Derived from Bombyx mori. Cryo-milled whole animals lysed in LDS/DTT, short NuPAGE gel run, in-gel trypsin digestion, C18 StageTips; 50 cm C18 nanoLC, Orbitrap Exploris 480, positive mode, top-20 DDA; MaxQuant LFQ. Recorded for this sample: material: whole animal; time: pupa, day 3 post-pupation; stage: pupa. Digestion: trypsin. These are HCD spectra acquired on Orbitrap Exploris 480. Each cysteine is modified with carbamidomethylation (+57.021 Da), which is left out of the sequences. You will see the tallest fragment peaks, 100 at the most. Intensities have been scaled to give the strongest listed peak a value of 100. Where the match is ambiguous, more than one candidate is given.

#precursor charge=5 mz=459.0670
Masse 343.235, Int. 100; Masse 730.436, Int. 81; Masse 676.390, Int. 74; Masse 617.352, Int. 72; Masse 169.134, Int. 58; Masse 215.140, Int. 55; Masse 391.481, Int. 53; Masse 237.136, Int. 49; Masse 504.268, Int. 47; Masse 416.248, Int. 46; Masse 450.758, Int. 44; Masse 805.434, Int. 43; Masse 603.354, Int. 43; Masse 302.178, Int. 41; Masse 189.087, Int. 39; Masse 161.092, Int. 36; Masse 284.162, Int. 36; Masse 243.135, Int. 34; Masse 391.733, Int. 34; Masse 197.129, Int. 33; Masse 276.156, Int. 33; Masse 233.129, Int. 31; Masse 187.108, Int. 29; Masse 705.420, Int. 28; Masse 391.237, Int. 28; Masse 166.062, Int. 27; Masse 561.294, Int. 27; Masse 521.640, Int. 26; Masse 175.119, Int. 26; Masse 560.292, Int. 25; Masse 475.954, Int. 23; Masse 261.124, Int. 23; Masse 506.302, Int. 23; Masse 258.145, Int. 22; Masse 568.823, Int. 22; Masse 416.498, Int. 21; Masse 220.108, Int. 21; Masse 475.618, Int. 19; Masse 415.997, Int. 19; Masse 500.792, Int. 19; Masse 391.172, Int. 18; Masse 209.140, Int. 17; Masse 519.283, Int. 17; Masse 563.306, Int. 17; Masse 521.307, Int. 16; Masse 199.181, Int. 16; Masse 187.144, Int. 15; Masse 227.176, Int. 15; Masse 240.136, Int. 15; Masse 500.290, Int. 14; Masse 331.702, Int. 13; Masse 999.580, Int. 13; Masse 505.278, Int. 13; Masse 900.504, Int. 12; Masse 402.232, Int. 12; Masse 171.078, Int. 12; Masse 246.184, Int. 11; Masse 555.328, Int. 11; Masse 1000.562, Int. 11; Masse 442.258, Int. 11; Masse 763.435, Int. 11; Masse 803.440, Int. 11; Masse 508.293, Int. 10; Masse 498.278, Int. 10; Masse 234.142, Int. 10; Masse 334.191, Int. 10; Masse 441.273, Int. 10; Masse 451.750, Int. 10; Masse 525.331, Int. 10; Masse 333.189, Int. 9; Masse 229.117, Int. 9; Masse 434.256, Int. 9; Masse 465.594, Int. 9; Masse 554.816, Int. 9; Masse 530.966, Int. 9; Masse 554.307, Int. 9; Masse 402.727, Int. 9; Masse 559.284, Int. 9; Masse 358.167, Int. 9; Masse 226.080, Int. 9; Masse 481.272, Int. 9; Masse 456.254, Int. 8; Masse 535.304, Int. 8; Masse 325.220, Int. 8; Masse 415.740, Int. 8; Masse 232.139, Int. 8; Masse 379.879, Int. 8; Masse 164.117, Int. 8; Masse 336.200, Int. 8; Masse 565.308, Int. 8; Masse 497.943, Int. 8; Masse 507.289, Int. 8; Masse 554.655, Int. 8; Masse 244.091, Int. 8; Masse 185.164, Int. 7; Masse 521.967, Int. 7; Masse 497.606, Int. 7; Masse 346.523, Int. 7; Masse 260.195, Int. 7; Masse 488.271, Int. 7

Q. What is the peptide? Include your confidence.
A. VHVDRPVPVHVEKPVPYPVK
Confidence: 99%

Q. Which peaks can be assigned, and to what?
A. 209.140 [a2+] | 237.136 [b2+] | 246.184 [y2+] | 302.178 [y5++] | 334.191 [PVH internal] | 336.200 [b3+] | 343.235 [y3+] | 391.733 [y7-NH3++] | 402.232 [b7++] | 450.758 [b8++] | 498.278 [b13+++] | 500.290 [b9++] | 506.302 [y4+] | 568.823 [b10++] | 603.354 [y5+] | 803.440 [b7+] | 900.504 [b8+] | 999.580 [b9+]